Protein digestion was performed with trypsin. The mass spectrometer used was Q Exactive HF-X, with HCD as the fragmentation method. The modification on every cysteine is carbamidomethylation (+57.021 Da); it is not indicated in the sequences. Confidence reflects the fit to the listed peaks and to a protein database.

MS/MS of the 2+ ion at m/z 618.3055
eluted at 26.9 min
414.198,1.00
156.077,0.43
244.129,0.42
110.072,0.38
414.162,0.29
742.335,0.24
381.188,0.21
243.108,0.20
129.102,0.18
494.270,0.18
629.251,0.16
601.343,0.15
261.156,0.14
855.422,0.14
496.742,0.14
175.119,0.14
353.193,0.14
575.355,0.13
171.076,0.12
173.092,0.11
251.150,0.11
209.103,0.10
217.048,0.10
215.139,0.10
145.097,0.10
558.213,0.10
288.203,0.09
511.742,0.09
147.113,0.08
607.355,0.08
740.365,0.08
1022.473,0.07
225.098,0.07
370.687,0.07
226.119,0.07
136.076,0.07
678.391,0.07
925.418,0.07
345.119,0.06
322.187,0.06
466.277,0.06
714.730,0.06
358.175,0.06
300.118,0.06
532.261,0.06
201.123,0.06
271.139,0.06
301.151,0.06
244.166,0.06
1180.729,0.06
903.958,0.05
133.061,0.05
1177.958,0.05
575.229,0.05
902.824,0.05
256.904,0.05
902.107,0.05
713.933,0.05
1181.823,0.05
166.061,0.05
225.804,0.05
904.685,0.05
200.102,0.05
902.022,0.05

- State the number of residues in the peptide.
  It has 12 residues.

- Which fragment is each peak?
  [(156.08, "y1"), (243.11, "y2"), (558.21, "y5"), (629.25, "y6"), (742.34, "y7"), (855.42, "y8"), (496.74, "y9²⁺"), (532.26, "y10²⁺"), (173.09, "b2"), (244.13, "b3"), (381.19, "b4"), (494.27, "b5"), (607.36, "b6"), (678.39, "b7"), (225.10, "y2-H2O"), (226.12, "b3-H2O"), (145.10, "a2"), (353.19, "a4"), (466.28, "a5"), (209.10, "int(AH)"), (251.15, "int(HL)"), (322.19, "int(AHL)"), (110.07, "immonium H")]

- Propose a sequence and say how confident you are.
  TAAHLLAGEESH (very strong)

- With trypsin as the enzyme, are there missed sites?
  Missed sites: 0.